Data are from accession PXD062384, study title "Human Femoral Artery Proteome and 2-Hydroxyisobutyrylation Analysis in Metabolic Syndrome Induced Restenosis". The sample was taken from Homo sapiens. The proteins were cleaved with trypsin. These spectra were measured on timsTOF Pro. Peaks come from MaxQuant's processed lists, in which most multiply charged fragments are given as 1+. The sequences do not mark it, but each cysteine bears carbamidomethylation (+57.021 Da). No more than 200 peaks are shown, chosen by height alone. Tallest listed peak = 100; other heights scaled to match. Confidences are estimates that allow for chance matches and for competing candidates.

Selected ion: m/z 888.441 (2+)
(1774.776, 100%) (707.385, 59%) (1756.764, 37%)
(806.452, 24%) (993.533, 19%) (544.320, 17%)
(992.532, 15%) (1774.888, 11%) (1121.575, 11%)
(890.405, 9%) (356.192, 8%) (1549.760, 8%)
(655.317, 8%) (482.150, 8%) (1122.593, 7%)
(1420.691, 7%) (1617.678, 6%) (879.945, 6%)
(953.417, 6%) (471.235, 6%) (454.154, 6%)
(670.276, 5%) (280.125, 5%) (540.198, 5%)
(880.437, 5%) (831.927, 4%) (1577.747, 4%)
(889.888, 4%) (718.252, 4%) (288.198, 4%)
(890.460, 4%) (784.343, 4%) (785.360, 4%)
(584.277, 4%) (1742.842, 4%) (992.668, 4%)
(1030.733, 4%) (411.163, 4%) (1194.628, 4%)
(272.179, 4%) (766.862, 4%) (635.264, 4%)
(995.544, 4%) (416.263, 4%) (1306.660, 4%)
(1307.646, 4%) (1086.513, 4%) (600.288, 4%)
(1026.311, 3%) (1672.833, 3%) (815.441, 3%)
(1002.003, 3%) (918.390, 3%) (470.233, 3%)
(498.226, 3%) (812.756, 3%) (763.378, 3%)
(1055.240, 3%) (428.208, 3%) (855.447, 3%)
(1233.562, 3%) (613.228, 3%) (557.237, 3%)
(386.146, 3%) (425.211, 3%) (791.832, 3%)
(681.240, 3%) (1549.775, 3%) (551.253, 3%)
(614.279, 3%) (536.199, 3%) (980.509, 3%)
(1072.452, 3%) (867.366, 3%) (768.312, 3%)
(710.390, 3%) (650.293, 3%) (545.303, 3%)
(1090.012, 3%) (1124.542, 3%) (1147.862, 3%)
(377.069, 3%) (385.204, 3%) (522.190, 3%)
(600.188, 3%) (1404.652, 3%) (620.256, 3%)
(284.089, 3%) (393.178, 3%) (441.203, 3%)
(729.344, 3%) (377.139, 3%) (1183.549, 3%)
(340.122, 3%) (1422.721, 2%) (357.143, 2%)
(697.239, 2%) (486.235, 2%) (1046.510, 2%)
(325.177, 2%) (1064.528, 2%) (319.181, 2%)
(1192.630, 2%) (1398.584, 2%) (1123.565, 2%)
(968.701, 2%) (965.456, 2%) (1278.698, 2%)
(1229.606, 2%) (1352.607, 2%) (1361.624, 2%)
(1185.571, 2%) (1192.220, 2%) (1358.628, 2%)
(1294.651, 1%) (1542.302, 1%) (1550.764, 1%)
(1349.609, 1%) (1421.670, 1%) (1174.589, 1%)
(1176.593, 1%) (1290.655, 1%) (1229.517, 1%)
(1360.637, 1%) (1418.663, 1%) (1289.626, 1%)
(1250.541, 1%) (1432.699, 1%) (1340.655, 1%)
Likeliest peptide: NLQNNAEWVYQGAIR, confident
Modified residues: none
Molecular formula: C78H118N24O24
Cleavages seen: 10 of 14
Source protein: Apolipoprotein B-100 (APOB, P04114)
Residues: 4107-4121
Observed mass: 1774.867 Da
Residues whose order the peaks leave open: N1-Q3, G12-A13, I14-R15
Assigned peaks: 707.385 y6; 806.452 y7; 993.533 y8 13C; 544.320 y5; 992.532 y8; 1121.575 y9; 356.192 b3; 655.317 b6; 1420.691 y12; 879.945 p-NH3^2; 953.417 b8-NH3; 288.198 y2; 584.277 b5; 416.263 y4; 1306.660 y11; 470.233 b4; 486.235 internal AEWV; 1192.630 y10; 1174.589 y10-H2O; 1360.637 b11; 1289.626 y11-NH3